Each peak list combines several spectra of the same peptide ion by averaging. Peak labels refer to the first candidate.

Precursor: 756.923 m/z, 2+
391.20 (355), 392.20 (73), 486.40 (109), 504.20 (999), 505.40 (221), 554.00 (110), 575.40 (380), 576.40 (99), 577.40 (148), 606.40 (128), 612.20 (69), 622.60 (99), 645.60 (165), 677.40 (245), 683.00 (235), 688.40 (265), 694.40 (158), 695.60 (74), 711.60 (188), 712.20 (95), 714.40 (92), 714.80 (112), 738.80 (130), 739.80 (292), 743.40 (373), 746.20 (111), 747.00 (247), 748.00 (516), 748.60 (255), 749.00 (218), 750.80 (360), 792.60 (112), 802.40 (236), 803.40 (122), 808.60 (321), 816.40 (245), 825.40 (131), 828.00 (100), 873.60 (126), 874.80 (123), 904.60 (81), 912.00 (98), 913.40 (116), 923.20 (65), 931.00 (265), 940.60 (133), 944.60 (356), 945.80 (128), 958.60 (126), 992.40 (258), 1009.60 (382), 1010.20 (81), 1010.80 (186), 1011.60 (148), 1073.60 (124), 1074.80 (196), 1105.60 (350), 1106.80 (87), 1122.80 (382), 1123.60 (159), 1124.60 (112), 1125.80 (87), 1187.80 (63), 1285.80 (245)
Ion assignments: 391.20 y3, 504.20 y4, 575.40 y5, 688.40 y6, 802.40 y7, 873.60 y8, 944.60 y9, 1073.60 y10, 1285.80 y12, 711.60 b7, 825.40 b8, 1009.60 b10, 1122.80 b11, 694.40 b7-NH3, 612.20 a6, 748.00 parent-H2O(2+), 392.20 y3 iso1, 505.40 y4 iso1, 576.40 y5 iso1, 695.60 b7-NH3 iso1, 803.40 y7 iso1
Best candidate: INVLEAANLAITDR, near certain, 99%
Modified residues: none | Theoretical neutral mass: 1511.8308 Da | Matched intensity: 43%

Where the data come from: The sample under study is from Danio rerio. These are CID spectra. Fragment tolerance: 0.5 m/z.